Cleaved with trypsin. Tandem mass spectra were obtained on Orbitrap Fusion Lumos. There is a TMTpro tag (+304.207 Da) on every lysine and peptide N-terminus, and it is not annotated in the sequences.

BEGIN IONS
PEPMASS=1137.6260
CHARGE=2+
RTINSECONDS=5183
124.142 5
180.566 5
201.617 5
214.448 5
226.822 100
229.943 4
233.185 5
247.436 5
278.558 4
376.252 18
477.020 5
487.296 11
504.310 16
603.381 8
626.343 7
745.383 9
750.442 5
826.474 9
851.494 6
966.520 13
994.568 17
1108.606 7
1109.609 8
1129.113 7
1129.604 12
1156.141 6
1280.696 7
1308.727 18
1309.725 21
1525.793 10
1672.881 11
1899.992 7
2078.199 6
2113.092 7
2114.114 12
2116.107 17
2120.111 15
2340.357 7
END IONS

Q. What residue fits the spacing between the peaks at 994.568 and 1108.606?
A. With a residue mass of 114.043, asparagine (N) matches the gap of 114.038.

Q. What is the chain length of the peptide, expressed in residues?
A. 19 amino acid residues.

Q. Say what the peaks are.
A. [(487.296, "y5"), (826.474, "y8 +PLE"), (994.568, "y10 +PA"), (1108.606, "y11 +N"), (1308.727, "y13 +SL"), (376.252, "b1 +A"), (504.310, "b2 +Q"), (603.381, "b3 +V"), (750.442, "b4 +F"), (851.494, "b5 +T"), (966.520, "b6 +D"), (1280.696, "b9 +SLN"), (1129.113, "precursor-NH3²⁺"), (1109.609, "y11 13C"), (1129.604, "precursor-NH3²⁺ 13C"), (1309.725, "y13 13C")]

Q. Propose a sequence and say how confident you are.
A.
* AQVFTDSLNPAPLEALAGR, probability 99%

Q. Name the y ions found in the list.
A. y5, y8, y10, y11 and y13.